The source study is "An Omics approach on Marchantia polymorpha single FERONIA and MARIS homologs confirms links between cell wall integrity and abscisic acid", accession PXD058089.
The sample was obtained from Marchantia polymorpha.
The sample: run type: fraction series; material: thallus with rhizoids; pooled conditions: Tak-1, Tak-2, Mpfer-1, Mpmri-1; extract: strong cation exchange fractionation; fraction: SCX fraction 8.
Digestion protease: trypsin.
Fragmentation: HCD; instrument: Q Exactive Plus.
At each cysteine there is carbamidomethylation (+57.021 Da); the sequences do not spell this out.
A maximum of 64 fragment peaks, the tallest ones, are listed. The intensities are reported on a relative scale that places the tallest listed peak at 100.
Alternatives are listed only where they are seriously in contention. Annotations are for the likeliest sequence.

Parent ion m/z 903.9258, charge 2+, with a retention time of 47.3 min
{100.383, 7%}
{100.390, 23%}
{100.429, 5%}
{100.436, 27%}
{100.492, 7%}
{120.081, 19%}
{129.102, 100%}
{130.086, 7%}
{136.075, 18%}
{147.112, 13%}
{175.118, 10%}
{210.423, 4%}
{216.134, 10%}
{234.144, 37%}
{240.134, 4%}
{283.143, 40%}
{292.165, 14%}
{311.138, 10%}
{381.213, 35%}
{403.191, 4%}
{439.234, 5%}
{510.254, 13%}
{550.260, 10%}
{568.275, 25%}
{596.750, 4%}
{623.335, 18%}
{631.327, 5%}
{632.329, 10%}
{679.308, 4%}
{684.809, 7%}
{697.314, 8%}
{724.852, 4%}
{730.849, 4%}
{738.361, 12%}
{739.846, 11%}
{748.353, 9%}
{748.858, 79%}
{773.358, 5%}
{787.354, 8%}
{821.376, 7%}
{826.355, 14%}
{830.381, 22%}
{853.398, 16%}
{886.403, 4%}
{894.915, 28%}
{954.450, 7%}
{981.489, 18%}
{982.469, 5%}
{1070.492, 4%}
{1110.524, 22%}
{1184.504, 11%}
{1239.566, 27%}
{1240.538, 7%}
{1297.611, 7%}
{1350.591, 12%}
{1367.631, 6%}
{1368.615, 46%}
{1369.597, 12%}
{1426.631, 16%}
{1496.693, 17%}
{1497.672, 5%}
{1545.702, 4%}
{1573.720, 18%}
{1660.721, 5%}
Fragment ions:
120.081 → F immonium
129.102 → y1-H2O
130.086 → y1-NH3
136.075 → Y immonium
147.112 → y1
216.134 → y2-H2O
234.144 → y2
283.143 → a2
292.165 → internal-YK
311.138 → b2
381.213 → y3
439.234 → b3
510.254 → y4
550.260 → b4-H2O
568.275 → b4
623.335 → y5
679.308 → b5-H2O
684.809 → y11 2+
697.314 → b5
738.361 → y6
739.846 → y12-H2O 2+
748.858 → y12 2+
787.354 → b12 2+
821.376 → y13-H2O 2+
826.355 → b6
830.381 → y13 2+
853.398 → y7
894.915 → precursor-H2O 2+
954.450 → b7
981.489 → y8
1110.524 → y9
1184.504 → b9
1239.566 → y10
1350.591 → y11-H2O
1368.615 → y11
1426.631 → b11
1496.693 → y12
1545.702 → a12
1573.720 → b12
1660.721 → b13
Candidate: FYKEEEKN[Deamidated]DLEFSK
How sure: 99%
Modifications: deamidation on N8
Explained intensity: 81%
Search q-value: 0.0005
Protein: Phosphoglycerate kinase (AXG93_1543s1030, A0A176VXE6)
Observed mass: 1805.837 Da
Residues whose order the peaks leave open: none